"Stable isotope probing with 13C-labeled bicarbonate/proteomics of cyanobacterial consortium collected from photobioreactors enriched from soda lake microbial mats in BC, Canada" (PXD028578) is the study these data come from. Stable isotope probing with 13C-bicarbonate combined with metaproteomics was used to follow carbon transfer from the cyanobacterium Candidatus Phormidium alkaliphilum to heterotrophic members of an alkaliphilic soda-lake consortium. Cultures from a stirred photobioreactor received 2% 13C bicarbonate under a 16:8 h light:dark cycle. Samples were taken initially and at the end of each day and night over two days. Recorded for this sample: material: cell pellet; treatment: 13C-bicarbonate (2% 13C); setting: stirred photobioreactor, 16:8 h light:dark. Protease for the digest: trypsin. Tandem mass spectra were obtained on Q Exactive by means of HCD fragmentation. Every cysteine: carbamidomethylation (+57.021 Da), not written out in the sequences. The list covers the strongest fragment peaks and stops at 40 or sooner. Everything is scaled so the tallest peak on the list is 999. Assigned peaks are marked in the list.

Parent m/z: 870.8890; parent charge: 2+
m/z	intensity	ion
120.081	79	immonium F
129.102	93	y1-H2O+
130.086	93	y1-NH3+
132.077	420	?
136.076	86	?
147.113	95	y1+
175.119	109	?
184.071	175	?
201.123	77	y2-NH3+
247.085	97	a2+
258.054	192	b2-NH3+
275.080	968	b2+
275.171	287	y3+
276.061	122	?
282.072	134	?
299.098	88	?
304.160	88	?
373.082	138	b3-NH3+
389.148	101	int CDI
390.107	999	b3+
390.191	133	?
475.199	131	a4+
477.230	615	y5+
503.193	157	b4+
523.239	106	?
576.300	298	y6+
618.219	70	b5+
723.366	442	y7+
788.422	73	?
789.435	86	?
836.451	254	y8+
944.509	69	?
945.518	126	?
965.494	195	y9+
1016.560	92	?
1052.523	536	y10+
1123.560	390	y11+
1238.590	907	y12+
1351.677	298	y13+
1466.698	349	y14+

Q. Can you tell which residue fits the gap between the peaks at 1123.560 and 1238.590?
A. Measured gap 115.030 versus residue mass 115.027: a match to aspartate (D).

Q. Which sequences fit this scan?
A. NCDIDASEIFVSDGAK (secure)